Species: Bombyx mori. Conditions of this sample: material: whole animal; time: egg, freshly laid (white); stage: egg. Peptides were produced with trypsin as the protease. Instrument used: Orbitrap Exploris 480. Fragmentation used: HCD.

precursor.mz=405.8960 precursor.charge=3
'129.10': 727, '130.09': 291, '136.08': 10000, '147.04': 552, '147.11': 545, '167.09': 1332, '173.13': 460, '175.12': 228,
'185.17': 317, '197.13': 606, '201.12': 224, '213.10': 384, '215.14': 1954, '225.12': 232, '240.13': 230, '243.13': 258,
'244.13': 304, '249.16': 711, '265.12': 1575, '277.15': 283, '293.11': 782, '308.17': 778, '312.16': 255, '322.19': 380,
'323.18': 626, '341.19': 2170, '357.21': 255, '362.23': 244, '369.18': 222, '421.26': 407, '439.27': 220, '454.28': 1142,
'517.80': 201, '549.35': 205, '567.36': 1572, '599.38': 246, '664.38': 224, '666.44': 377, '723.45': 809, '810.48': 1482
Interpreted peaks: 129.10 y1-H2O, 130.09 y1-NH3, 136.08 Y immonium, 147.11 y1, 173.13 internal LS-CO, 201.12 internal LS, 215.14 internal EL-CO, 225.12 internal EL-H2O, 243.13 internal EL, 244.13 internal SGV, 265.12 a2, 293.11 b2, 308.17 internal LH[+57.0215], 323.18 y2-H2O, 341.19 y2, 357.21 internal LSGV, 362.23 y6 2+, 421.26 internal LLH[+57.0215], 454.28 y3, 517.80 y9-H2O 2+, 549.35 y4-H2O, 567.36 y4, 723.45 y6, 810.48 y7
Candidates, best first:
  YELSGVLLH[+57.0215]K, 0.90
Calculated mass: 1214.6659 Da | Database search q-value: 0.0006 | Observed mass: 1214.666 Da | Stretches of unproven order: Y1-E2, G5-V6